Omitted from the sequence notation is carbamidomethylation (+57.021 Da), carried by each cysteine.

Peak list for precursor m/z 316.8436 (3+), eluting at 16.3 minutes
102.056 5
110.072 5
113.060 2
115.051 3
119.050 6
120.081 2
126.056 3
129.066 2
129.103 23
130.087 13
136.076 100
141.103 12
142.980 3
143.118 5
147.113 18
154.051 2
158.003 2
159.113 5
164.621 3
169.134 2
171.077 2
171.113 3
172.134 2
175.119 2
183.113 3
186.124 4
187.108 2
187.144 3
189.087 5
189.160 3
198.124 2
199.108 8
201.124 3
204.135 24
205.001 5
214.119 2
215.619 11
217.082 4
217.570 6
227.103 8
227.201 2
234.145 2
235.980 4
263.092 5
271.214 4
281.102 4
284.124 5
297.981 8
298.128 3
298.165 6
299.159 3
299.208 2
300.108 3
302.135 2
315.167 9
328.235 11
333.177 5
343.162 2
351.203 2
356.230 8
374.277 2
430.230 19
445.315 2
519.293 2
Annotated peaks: 102.056 is imm. E, 129.103 is y1-H2O+, 130.087 is y1-NH3+, 136.076 is imm. Y, 147.113 is y1+, 186.124 is y2-H2O+, 187.108 is y2-NH3+, 199.108 is internal-PE-CO, 204.135 is y2+, 215.619 is y4++, 227.103 is internal-PE, 284.124 is internal-PEG, 315.167 is y3-H2O+, 328.235 is a2+, 333.177 is y3+, 356.230 is b2+, 430.230 is y4+, 519.293 is b3+
Putative peptide: K(gg)LYPEGK (0.98)
Modifications: a diglycine remnant of ubiquitin on K1
Theoretical neutral mass: 947.5076 Da
Precursor error: +1.4 ppm
Cleavages seen: 5 of 6
Observed mass: 947.509 Da

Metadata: The biological source of the sample is Homo sapiens. Recorded for this sample: strain: U2OS; material: cells; treatment: MG132 (proteasome inhibitor); dose: 10 µM; time: 4 h; medium: DMEM with 10% fetal bovine serum; extract: diGly (K-ε-GG) antibody enrichment; fraction: pool P2. Protein cleavage by trypsin. Spectra were recorded on Q Exactive using HCD fragmentation.